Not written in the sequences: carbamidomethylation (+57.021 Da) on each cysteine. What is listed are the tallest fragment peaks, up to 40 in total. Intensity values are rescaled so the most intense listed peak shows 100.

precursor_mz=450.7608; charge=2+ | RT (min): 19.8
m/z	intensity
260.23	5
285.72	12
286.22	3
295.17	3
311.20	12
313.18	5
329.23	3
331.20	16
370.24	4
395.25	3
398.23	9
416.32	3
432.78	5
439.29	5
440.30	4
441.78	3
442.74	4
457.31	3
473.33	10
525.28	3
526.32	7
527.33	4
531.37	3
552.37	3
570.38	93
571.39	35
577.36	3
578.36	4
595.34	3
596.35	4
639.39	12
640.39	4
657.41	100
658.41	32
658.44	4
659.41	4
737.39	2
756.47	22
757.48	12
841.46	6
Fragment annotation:
- y2 +KL, 260.23
- y4 +GV, 416.32
- y5 +G, 473.33
- y6 +P, 570.38
- y6++, 285.72
- y7 +S, 657.41
- y7++, 329.23
- y8 +V, 756.47
- b4, 331.20
- y4-H2O, 398.23
- y6-H2O, 552.37
- y7-H2O, 639.39
- b4-H2O, 313.18
- a6, 457.31
- prec-H2O++, 441.78
- y6 isotope, 571.39
- y7 isotope, 658.41
- y8 isotope, 757.48
Possible peptides:
* GSVSPGGVKL, probability 99%
Mods: none
Elemental formula: C39H69N11O13
Mass error: -0.6 ppm
Source protein: Band 4.1-like protein 3 (EPB41L3, Q9Y2J2)
Protein's organism: Homo sapiens
Measured neutral mass: 899.507 Da

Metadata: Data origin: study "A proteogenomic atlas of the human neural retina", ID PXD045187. The sample was taken from Homo sapiens. Recorded for this sample: material: neural retina; clinical group: healthy (no visual impairment). Proteolysis: chymotrypsin. Recorded on timsTOF Pro 2. Expect fragment mass errors of up to 0.5 m/z.